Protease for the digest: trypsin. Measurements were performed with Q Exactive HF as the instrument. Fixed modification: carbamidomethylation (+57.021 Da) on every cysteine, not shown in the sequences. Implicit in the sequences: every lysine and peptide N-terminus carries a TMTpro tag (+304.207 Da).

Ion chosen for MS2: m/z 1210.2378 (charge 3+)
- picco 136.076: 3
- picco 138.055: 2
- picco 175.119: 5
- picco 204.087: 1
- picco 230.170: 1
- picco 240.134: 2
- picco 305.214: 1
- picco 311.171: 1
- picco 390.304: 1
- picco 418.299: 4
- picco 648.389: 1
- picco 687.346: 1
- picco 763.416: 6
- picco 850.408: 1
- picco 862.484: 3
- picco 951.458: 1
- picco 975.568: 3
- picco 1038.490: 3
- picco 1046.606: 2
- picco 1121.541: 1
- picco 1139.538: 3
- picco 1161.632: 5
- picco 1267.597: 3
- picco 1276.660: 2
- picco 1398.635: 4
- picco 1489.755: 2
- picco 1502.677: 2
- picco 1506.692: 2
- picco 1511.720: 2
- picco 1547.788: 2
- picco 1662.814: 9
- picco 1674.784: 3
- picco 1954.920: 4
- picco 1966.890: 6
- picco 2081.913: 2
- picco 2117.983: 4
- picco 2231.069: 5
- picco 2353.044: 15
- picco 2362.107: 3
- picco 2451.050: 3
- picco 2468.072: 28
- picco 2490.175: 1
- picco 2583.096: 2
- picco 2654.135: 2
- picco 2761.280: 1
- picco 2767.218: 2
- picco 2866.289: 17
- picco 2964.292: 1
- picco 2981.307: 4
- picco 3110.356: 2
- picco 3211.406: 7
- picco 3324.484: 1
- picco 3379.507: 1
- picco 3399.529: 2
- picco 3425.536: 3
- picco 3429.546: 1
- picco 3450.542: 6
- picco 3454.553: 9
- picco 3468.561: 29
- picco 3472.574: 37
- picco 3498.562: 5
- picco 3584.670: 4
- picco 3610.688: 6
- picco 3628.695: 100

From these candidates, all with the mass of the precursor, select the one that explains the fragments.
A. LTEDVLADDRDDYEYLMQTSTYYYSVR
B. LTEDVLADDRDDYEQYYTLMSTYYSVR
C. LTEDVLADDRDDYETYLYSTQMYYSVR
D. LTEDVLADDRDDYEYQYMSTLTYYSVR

A, namely LTEDVLADDRDDYEYLMQTSTYYYSVR. For the b and y ions, the match counts are 36 for A, 26 for B, 26 for C and 28 for D.

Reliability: confident
Fragment annotation: 3628.70 parent | 2468.07 y19 | 2866.29 y23 | 2353.04 y18 | 1662.81 b12 | 3211.41 y26 | 763.42 b4 | 1966.89 y15 | 1161.63 b8 | 2231.07 b16 | 175.12 y1 | 1954.92 b14 | 1398.64 y11 | 2117.98 b15 | 2981.31 y24 | 418.30 b1 | 1674.78 y13 | 862.48 b5 | 1139.54 y9 | 1267.60 y10 | 2362.11 b17 | 136.08 imm(Y) | 975.57 b6 | 2451.05 y19-NH3 | 1038.49 y8 | 1547.79 b11 | 1511.72 y12 | 1276.66 b9 | 2767.22 y22 | 2654.14 y21 | 3110.36 y25 | 1046.61 b7 | 2583.10 y20 | 2081.91 y16 | 305.21 cleaved tag | 2490.18 b18 | 687.35 y5 | 951.46 y7 | 390.30 a1 | 2761.28 b21-H2O | 648.39 b3 | 850.41 y6 | 2964.29 y24-NH3